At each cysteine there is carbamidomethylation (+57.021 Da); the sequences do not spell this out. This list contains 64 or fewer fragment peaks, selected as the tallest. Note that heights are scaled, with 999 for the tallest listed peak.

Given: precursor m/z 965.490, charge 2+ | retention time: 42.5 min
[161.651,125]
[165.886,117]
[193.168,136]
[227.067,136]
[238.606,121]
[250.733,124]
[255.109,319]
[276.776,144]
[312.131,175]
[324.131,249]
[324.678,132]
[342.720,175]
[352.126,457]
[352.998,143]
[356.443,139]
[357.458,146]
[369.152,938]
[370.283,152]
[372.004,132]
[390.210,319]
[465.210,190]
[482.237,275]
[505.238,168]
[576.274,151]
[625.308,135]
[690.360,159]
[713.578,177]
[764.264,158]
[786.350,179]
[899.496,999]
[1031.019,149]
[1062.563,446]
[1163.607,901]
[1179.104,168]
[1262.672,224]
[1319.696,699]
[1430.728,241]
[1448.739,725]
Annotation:
m/z 390.210: y3
m/z 505.238: y4
m/z 576.274: y5
m/z 899.496: y8
m/z 1062.563: y9
m/z 1163.607: y10
m/z 1262.672: y11
m/z 1319.696: y12
m/z 1448.739: y13
m/z 255.109: b2
m/z 312.131: b3
m/z 369.152: b4
m/z 482.237: b5
m/z 1430.728: y13-H2O
m/z 352.126: b4-NH3
m/z 465.210: b5-NH3
Candidate: [+26.0157]-NNGGIEGVTYPILADTNR
Reliability: strong
Mods: an acetaldehyde adduct on the N-terminus; Theoretical neutral mass: 1928.9592 Da; Cleavages seen: 12 of 17; Species: Flavobacterium johnsoniae; Precursor neutral mass: 1928.965 Da; Order taken from the database: N1-N2, P11-L13, T16-R18

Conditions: The specimen is from Flavobacterium johnsoniae UW101. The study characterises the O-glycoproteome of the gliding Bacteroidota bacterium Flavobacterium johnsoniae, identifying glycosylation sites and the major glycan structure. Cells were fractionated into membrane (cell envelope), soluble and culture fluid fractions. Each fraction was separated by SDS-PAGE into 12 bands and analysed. Conditions of this sample: strain: UW101; extract: SDS-PAGE gel bands, trypsin digest. For digestion, trypsin was used. Instrument = Orbitrap Fusion Lumos.